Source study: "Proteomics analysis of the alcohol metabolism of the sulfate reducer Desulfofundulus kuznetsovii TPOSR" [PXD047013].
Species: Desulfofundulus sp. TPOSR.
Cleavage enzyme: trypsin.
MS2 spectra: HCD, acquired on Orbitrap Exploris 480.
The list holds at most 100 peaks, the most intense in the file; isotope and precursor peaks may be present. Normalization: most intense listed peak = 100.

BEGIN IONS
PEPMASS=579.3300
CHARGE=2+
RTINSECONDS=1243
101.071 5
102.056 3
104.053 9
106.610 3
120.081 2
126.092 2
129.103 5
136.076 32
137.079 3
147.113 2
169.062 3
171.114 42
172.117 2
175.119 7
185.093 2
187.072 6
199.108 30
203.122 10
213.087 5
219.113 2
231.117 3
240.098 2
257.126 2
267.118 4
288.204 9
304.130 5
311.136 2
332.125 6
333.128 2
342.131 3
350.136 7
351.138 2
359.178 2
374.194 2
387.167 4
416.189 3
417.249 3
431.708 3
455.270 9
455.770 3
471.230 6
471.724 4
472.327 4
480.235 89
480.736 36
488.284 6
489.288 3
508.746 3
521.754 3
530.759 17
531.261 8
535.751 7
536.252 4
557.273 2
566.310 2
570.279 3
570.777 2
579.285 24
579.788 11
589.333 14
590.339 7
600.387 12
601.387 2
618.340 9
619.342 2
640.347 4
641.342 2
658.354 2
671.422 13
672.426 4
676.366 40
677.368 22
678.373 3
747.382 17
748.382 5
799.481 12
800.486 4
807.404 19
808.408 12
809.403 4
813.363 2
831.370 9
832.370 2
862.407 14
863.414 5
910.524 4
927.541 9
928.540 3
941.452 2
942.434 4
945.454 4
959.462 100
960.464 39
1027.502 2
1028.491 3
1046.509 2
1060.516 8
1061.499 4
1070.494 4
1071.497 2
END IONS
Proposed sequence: MVQQAGAAILR
Confidence: very likely
Alternatives: -
Modified residues: none
Error: +5.9 ppm
Share of listed intensity explained: 12%
Bonds covered: 7 of 10
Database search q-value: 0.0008
Measured neutral mass: 1156.645 Da
Peptide ends: one end was not made by the enzyme
Labelled peaks: 671.42 [y7+]; 799.48 [y8+]; 600.39 [y6+]; 203.12 [a2+]; 104.05 [immonium M]; 288.20 [y2+]; 927.54 [y9+]; 175.12 [y1+]; 101.07 [immonium Q]; 910.52 [y9-NH3+]; 800.49 [y8+ M+1]; 472.33 [y4+]; 672.43 [y7+ M+1]; 231.12 [b2+]; 928.54 [y9+ M+1]; 359.18 [b3+]; 601.39 [y6+ M+1]